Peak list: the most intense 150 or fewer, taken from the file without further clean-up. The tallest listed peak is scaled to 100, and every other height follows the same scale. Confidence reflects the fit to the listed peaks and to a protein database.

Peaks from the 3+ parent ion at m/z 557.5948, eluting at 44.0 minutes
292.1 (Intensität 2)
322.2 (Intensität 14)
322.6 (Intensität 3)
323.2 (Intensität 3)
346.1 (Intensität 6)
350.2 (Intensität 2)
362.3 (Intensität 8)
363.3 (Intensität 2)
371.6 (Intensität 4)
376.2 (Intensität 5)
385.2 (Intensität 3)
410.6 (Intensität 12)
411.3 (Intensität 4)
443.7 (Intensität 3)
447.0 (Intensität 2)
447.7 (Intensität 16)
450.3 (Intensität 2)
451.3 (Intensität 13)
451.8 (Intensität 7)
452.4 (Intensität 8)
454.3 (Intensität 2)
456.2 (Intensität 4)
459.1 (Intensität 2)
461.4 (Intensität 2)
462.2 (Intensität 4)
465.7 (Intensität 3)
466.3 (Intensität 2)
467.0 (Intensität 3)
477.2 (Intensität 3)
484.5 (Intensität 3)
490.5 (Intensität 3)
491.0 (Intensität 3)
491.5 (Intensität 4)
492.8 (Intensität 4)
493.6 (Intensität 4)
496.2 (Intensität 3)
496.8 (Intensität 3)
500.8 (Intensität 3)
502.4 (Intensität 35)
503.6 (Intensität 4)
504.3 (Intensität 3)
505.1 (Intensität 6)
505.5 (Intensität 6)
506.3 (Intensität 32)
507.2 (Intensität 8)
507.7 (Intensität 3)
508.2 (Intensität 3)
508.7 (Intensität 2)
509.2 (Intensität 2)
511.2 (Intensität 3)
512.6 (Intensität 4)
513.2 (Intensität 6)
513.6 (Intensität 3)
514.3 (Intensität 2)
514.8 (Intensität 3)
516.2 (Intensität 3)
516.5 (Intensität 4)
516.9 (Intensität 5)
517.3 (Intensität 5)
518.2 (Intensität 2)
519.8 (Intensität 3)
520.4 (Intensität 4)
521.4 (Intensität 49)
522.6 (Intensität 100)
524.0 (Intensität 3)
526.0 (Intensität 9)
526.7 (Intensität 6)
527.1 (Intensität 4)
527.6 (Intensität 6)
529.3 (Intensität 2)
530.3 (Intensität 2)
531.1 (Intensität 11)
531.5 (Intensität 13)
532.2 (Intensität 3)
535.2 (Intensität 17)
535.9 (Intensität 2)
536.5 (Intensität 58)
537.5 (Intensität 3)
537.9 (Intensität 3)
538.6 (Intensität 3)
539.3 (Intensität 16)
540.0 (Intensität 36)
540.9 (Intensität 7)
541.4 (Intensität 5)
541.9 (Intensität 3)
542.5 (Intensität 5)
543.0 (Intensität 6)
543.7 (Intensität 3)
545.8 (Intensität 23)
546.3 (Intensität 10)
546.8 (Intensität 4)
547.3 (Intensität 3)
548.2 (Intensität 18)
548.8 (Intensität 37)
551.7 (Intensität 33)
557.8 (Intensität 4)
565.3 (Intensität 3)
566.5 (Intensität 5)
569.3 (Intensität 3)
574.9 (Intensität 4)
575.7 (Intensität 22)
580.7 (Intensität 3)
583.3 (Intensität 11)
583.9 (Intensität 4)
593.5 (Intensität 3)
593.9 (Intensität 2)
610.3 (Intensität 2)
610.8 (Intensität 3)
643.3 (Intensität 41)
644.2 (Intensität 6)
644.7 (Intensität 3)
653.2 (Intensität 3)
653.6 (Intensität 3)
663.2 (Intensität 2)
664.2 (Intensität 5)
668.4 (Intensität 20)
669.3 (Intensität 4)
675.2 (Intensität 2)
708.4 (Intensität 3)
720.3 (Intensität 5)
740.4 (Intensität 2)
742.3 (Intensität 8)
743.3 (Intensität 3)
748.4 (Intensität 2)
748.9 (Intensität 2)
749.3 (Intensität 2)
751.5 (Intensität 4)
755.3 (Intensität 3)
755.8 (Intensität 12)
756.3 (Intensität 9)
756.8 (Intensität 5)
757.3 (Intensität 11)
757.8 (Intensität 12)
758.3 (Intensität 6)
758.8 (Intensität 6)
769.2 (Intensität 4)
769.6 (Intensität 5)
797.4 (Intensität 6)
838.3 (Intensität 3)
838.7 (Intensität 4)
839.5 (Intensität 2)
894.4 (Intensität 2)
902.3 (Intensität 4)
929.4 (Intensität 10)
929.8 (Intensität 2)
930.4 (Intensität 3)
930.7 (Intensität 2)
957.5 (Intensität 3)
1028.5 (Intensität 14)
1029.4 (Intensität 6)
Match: (tmtpro)-FSETC(cam)VHC(cam)NGR
Confidence: 99%
Also possible: none
Modified residues: a TMTpro tag on the N-terminus, carbamidomethylation on C5 and carbamidomethylation on C8
Chemical formula: C62[13C]7H108N20[15N]2O22S2
Precursor error: +0.0 ppm
Share of listed intensity explained: 22%
Bonds covered: 5 of 10
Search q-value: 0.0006
Order not fixed by the main ion series: F1-S2, T4-C5, C8-R11
Matched peaks:
322.2 → y5^2
502.4 → y8^2
506.3 → y4
507.2 → y4 iso1
539.3 → b2
551.7 → parent-H2O^3
583.3 → b7^2
643.3 → y5
644.2 → y5 iso1
668.4 → b3
669.3 → b3 iso1
929.4 → b5
1028.5 → b6
1029.4 → b6 iso1

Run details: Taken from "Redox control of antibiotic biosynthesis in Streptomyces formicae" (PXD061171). Derived from Streptomyces formicae. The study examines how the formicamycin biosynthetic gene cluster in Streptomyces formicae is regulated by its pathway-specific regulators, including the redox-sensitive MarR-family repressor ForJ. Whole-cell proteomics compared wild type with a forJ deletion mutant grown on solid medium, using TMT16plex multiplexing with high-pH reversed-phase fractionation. Recorded for this sample: material: whole-cell biomass; medium: SFM agar; time: 5 days growth. Digestion enzyme: trypsin. The instrument in this experiment was Orbitrap Eclipse; ions were fragmented by CID. Low-resolution MS/MS; allow 0.5 m/z on fragment masses.